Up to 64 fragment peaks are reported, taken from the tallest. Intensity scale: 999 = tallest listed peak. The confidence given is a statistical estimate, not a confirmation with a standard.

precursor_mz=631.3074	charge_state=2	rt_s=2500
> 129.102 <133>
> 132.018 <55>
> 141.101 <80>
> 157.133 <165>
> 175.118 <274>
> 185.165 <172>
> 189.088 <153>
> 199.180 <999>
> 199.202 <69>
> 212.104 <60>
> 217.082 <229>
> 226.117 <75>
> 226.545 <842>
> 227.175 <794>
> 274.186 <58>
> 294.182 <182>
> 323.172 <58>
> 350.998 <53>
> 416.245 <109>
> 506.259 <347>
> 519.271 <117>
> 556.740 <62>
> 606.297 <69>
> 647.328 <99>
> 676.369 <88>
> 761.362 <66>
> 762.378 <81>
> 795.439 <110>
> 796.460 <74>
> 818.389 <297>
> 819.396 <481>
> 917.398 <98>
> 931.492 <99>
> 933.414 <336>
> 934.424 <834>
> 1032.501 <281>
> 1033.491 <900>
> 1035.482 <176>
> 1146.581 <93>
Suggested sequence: SENPSAAVPDFK (strong, 90%)
Modified residues: none
Theoretical neutral mass: 1260.5986 Da
Cleavages seen: 5 of 11
Source protein: glutamine--tRNA ligase (FOMPIDRAFT_1115624, S8FQS4)
Location: 707-718
Precursor neutral mass: 1260.600 Da
What each peak is:
294.182	y2
506.259	y4
676.369	y6
931.492	y9
217.082	b2
129.102	y1-H2O
189.088	a2

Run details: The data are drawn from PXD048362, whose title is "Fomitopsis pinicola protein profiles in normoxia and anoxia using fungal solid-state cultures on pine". The biological material was derived from Fomitopsis pinicola. Peptides were produced with trypsin as the protease. The measurements were made on Orbitrap Exploris 480.